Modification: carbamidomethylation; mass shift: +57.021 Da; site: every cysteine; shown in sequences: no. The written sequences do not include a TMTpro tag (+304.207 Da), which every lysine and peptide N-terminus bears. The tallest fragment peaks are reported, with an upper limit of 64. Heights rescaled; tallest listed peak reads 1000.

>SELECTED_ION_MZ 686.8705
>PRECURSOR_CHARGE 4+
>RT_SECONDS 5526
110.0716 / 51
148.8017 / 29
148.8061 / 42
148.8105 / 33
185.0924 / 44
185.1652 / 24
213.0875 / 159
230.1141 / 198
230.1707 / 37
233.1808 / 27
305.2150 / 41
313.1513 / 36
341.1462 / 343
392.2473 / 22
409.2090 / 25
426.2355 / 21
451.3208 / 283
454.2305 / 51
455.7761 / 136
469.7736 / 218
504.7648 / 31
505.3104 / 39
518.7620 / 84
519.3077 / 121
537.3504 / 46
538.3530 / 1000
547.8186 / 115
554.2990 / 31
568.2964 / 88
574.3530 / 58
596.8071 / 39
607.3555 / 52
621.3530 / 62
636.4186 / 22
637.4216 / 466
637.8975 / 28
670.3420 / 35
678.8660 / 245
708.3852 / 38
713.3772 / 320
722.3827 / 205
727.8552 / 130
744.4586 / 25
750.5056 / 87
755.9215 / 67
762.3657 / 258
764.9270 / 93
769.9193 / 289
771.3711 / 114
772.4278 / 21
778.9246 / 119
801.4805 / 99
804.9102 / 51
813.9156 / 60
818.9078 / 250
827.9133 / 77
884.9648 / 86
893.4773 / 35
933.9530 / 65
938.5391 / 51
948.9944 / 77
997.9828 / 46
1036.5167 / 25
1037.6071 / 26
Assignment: SLS(ph)LGGHVGFDSLPDQLVSK, 95%
Share of listed intensity explained: 74%
Cleavages seen: 13 of 19
Organism: Mus musculus
Neutral mass: 2743.453 Da
Residues whose order the peaks leave open: L2-H7, P14-D15
Annotated peaks: 451.3208 is y1, 538.3530 is y2, 637.4216 is y3, 750.5056 is y4, 392.2473 is b1, 1036.5167 is b7, 518.7620 is b7^2+, 568.2964 is b8^2+, 596.8071 is b9^2+, 670.3420 is b10^2+, 727.8552 is b11^2+, 771.3711 is b12^2+, 827.9133 is b13^2+, 933.9530 is b15^2+, 997.9828 is b16^2+, 574.3530 is b3-H3PO4, 744.4586 is b5-H3PO4, 801.4805 is b6-H3PO4, 938.5391 is b7-H3PO4, 469.7736 is b7-H3PO4^2+, 1037.6071 is b8-H3PO4, 519.3077 is b8-H3PO4^2+, 547.8186 is b9-H3PO4^2+, 621.3530 is b10-H3PO4^2+, 678.8660 is b11-H3PO4^2+, 722.3827 is b12-H3PO4^2+, 762.3657 is b12-H2O^2+, 778.9246 is b13-H3PO4^2+, 818.9078 is b13-H2O^2+, 884.9648 is b15-H3PO4^2+, 948.9944 is b16-H3PO4^2+, 185.0924 is int PD-CO, 213.0875 is int PD, 341.1462 is int PDQ, 454.2305 is int LPDQ, 110.0716 is Imm-H, 305.2150 is cleaved tag

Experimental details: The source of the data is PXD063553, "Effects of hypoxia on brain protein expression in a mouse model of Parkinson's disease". Biological source: Mus musculus. Experimental condition: strain: C57BL/6J; material: substantia nigra; extract: phosphopeptide enrichment (Fe-NTA); method: TMTpro multiplex, Orbitrap LC-MS/MS; mixed conditions: alpha-synuclein monomer or preformed fibril injection, normoxia (21% oxygen) or hypoxia (11% oxygen). The sample was digested using trypsin. MS2 fragmentation method: HCD.